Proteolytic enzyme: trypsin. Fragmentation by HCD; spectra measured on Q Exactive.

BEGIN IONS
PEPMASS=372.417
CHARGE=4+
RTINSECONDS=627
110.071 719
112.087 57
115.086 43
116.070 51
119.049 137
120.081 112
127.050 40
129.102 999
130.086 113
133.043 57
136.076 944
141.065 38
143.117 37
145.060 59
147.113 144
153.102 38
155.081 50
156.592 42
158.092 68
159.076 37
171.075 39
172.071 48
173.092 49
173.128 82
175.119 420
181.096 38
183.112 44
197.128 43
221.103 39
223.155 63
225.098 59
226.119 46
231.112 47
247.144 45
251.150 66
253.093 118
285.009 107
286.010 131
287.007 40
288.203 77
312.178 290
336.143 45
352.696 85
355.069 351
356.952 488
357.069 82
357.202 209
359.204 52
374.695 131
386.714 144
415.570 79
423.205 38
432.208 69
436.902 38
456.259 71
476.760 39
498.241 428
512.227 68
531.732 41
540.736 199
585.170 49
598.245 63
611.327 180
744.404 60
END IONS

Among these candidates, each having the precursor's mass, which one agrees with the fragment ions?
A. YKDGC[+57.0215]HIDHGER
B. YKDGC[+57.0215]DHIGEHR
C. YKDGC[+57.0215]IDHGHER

Best fit: B
Matched b and y ion counts: 7 for A, 10 for B and 6 for C.

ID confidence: very high, 99%
Explained peaks: immonium Y at 136.076, immonium H at 110.071, y4 at 498.241, y1 at 175.119, y2 at 312.178, y9++ at 540.736, y5 at 611.327, y6++ at 374.695, int DH at 253.093, y7++ at 432.208, y1-NH3 at 158.092, y8++ at 512.227, int HI at 251.150, int HI-CO at 223.155, y10++ at 598.245, int DH-CO at 225.098, immonium C(cam) at 133.043, immonium R-NH3 at 112.087, y2++ at 156.592, y9-H2O++ at 531.732, y3-H2O at 423.205